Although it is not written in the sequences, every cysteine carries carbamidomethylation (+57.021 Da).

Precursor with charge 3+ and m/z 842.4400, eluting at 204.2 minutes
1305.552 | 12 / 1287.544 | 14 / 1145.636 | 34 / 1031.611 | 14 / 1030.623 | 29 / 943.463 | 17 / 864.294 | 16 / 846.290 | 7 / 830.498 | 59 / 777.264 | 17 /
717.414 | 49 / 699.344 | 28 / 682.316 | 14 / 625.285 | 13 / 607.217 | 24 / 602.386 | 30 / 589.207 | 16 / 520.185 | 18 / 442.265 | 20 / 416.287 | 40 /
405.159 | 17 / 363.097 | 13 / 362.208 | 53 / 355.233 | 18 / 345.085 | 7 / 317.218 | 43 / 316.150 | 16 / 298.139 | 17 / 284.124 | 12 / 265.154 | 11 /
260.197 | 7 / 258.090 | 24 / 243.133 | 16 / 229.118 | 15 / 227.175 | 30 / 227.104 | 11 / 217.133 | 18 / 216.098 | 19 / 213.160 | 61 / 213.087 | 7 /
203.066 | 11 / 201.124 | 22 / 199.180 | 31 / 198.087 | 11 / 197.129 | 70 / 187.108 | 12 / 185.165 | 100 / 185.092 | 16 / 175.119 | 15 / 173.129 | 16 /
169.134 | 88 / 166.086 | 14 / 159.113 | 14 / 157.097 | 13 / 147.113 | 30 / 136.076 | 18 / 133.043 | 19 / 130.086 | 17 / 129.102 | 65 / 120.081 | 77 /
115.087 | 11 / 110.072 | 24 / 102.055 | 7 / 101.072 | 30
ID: LVLEHSKDDDN(deam)LDSLLDSVVGLK
Chance of being right: 0.75
Not ruled out: LVLEHSKDDDNLDSLLDSVVGLK via the M+1 peak - 0.15
Protein: Protein virilizer homolog (VIRMA, Q69YN4)
Position in protein: 1459-1481
Species: Homo sapiens
Fragment annotation (best match):
1305.552 | 12 [unknown] / 1287.544 | 14 [unknown] / 1145.636 | 34 [y11] / 1031.611 | 14 [unknown] / 1030.623 | 29 [y10] / 943.463 | 17 [unknown] / 864.294 | 16 [unknown] / 846.290 | 7 [unknown] / 830.498 | 59 [y8] / 777.264 | 17 [unknown] /
717.414 | 49 [y7] / 699.344 | 28 [unknown] / 682.316 | 14 [b12-NH3^2] / 625.285 | 13 [b11-H2O^2] / 607.217 | 24 [unknown] / 602.386 | 30 [y6] / 589.207 | 16 [unknown] / 520.185 | 18 [unknown] / 442.265 | 20 [unknown] / 416.287 | 40 [y4] /
405.159 | 17 [unknown] / 363.097 | 13 [unknown] / 362.208 | 53 [unknown] / 355.233 | 18 [unknown] / 345.085 | 7 [unknown] / 317.218 | 43 [y3] / 316.150 | 16 [int(LDS)] / 298.139 | 17 [int(LDS-H2O)] / 284.124 | 12 [unknown] / 265.154 | 11 [unknown] /
260.197 | 7 [y2] / 258.090 | 24 [unknown] / 243.133 | 16 [unknown] / 229.118 | 15 [unknown] / 227.175 | 30 [unknown] / 227.104 | 11 [unknown] / 217.133 | 18 [unknown] / 216.098 | 19 [unknown] / 213.160 | 61 [b2] / 213.087 | 7 [unknown] /
203.066 | 11 [unknown] / 201.124 | 22 [unknown] / 199.180 | 31 [unknown] / 198.087 | 11 [unknown] / 197.129 | 70 [unknown] / 187.108 | 12 [unknown] / 185.165 | 100 [a2] / 185.092 | 16 [unknown] / 175.119 | 15 [unknown] / 173.129 | 16 [unknown] /
169.134 | 88 [unknown] / 166.086 | 14 [unknown] / 159.113 | 14 [y3^2] / 157.097 | 13 [unknown] / 147.113 | 30 [y1] / 136.076 | 18 [unknown] / 133.043 | 19 [unknown] / 130.086 | 17 [y1-NH3] / 129.102 | 65 [y1-H2O] / 120.081 | 77 [unknown] /
115.087 | 11 [unknown] / 110.072 | 24 [immonium H] / 102.055 | 7 [immonium E] / 101.072 | 30 [unknown]

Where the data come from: organism=Homo sapiens. Digestion of the proteins employed trypsin. Acquired with HCD fragmentation.